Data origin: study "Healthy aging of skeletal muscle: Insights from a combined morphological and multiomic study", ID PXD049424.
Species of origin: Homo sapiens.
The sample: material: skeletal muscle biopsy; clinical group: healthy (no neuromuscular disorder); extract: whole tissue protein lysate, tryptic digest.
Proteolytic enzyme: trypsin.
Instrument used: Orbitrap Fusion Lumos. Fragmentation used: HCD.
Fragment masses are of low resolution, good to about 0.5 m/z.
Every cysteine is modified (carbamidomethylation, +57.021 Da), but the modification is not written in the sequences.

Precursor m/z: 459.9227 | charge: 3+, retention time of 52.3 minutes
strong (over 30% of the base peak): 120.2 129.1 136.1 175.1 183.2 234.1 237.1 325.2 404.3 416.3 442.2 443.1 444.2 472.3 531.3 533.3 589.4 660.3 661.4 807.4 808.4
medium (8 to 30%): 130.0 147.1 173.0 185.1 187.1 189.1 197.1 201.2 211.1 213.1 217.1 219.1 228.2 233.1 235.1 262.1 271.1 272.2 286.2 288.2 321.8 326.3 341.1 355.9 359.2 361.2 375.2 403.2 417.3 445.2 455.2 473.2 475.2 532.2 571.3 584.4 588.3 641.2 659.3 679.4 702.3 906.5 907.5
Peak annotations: 147.1 -> y1 +K, 416.3 -> y3 +IR, 531.3 -> y4 +D, 660.3 -> y5 +E, 807.4 -> y6 +F, 404.3 -> y6++, 906.5 -> y7 +V, 584.4 -> y9++ +NF, 641.2 -> y10++ +I, 211.1 -> b2 +PI, 325.2 -> b3 +N, 472.3 -> b4 +F, 571.3 -> b5 +V, 129.1 -> y1-H2O, 455.2 -> b4-NH3, 183.2 -> a2, 286.2 -> b5++ or y2-NH3, 120.2 -> imm. F, 417.3 -> y3 isotope, 473.2 -> b4 isotope, 532.2 -> y4 isotope, 808.4 -> y6 isotope
Putative IDs:
#1 PINFVFEDIRK, almost certain
Modified residues: none | Theoretical neutral mass: 1376.7452 Da | Matched intensity: 45% | Bonds covered: 9 of 10 | Source protein: Titin (TTN, Q8WZ42) | Location: 15732-15742 | Species: Homo sapiens